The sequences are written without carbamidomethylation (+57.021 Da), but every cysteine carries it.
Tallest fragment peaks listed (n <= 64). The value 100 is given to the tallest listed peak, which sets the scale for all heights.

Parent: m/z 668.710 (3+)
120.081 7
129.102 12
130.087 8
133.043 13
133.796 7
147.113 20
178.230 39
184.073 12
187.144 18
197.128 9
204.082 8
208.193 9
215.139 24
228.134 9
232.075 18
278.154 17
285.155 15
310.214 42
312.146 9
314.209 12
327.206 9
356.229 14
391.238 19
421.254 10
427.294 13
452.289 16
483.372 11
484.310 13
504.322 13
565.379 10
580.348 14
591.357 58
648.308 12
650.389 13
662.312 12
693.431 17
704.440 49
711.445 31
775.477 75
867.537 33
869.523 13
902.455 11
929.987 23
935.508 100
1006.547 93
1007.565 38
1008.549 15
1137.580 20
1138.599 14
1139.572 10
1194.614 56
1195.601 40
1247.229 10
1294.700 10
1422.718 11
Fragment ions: y1 +K (147.113) | y2 +M (278.154) | y3 +L (391.238) | y4 +I (504.322) | y5 +S (591.357) | y6 +I (704.440) | y7 +A (775.477) | y8 +C (935.508) | y9 +A (1006.547) | y10 +M (1137.580) | y11 +G (1194.614) | b2 +IT (215.139) | b4 +IV (427.294) | b5 +G (484.310) | b8 +VGA (711.445) | b10 +VG (867.537) | y1-H2O (129.102) | y1-NH3 (130.087) | b2-H2O (197.128) | b3-H2O (310.214) | b6-H2O (565.379) | b8-H2O (693.431) | a2 (187.144) | int. AC-CO (204.082) | int. VGA (228.134) | int. AC (232.075) | int. GVGA (285.155) | int. TIV (314.209) | int. VGAV (327.206) | imm(C(cam)) (133.043)
Best match: ITIVGVGAVGMACAISILMK
Certainty: very strong, 99%
Other contenders: none close
Modified residues: only the fixed ones; Molecular formula: C88H158N22O24S3; Calculated monoisotopic mass: 2003.0981 Da; Intensity explained: 69%; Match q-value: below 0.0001; Residues the ladder does not order: I1-T2, I3-V4, V6-A8

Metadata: The protease used was trypsin. Tandem mass spectra were obtained on Orbitrap Fusion Lumos by means of HCD fragmentation.